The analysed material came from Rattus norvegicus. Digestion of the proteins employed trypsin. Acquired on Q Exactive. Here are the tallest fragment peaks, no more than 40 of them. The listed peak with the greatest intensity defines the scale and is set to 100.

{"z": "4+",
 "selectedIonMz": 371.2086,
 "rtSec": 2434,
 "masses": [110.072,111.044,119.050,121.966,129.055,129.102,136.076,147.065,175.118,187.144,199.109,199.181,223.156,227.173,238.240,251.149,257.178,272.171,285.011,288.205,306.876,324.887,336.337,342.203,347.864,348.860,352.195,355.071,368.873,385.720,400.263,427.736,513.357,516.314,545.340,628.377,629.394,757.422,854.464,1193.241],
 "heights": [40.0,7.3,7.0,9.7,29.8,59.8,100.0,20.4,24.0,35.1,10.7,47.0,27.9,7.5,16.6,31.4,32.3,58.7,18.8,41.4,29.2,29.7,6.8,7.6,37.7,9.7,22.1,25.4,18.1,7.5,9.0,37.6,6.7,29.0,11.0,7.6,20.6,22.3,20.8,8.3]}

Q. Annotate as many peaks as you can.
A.
| m/z | ion |
|---|---|
| 175.12 | y1 |
| 272.17 | y2 |
| 400.26 | y3 |
| 513.36 | y4 |
| 257.18 | y4 2+ |
| 628.38 | y5 |
| 757.42 | y6 |
| 854.46 | y7 |
| 427.74 | y7 2+ |
| 368.87 | y9 3+ |
| 352.20 | TIH internal |
| 110.07 | imm. H |
| 136.08 | imm. Y |

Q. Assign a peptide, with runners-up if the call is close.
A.
- YTIHIPEDLKPR (prob. 0.99)

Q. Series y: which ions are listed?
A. y1, y2, y3, y4, y5, y6, y7 and y9.

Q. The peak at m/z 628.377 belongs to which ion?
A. m/z 628.377: y5, the last 5 residues (DLKPR), charge 1+.

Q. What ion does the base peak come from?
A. The ion observed at m/z 136.076 is imm. Y. It represents the immonium ion of tyrosine.